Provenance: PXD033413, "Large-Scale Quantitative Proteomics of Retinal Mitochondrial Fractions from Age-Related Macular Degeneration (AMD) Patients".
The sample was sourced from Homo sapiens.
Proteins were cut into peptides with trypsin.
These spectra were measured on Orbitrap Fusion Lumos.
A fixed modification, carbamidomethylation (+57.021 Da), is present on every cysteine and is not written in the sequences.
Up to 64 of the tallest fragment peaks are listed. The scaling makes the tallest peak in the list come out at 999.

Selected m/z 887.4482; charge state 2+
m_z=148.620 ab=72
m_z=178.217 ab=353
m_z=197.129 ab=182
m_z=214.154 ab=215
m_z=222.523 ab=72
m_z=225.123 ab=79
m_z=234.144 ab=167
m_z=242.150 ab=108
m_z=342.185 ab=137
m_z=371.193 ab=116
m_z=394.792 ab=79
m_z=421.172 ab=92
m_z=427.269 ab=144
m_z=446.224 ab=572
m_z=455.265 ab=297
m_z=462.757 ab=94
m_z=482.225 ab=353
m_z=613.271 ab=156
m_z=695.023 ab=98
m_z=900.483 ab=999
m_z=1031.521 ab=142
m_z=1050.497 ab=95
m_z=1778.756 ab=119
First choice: QLEAGMLMPPFIPDSK
Estimated confidence: probable
Runners-up: -
PTMs: none; Precursor error: -1.3 ppm; Bond coverage: 6 of 15; Organism: Homo sapiens
Ion assignments: a2 (214.15), b2-NH3 (225.12), y2 (234.14), b2 (242.15), int(LMP) (342.19), b3 (371.19), y4 (446.22), int(PPFI) (455.27), b5-NH3 (482.23), b6-NH3 (613.27), y8 (900.48), y9 (1031.52)